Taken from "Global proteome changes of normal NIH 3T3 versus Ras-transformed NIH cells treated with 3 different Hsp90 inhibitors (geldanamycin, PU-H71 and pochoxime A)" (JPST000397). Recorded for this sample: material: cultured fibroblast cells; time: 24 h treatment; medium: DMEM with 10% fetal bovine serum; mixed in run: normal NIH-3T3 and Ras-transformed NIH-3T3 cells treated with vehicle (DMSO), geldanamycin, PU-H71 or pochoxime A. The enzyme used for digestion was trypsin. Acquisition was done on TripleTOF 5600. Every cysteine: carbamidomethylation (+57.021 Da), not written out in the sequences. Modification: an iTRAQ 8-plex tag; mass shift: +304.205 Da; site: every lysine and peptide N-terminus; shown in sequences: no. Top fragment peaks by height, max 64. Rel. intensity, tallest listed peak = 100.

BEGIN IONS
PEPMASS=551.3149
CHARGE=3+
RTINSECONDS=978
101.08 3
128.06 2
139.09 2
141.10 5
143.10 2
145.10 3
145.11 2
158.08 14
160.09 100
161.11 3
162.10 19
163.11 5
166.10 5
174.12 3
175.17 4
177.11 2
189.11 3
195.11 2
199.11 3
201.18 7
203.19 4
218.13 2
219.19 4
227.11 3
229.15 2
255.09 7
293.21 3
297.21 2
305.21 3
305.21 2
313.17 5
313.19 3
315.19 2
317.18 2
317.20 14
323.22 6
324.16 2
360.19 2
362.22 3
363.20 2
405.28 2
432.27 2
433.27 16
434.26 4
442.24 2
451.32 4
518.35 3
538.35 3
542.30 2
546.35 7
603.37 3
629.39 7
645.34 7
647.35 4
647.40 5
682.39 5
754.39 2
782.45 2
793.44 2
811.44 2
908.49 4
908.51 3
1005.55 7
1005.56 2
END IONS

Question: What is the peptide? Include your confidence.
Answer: QLTPPEGSSK, probability 0.99

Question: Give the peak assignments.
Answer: 433.27 [b1]; 629.39 [b3-18]; 1005.55 [y7]; 546.35 [b2]; 647.40 [b3]; 451.32 [y1]; 538.35 [y2]; 908.51 [y6]; 518.35 [a2]; 405.28 [a1]; 793.44 [y5-18]; 305.21 [cleaved tag]; 811.44 [y5]

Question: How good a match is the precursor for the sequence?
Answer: The calculated value is m/z 551.3207, and the resulting error is -10.5 ppm.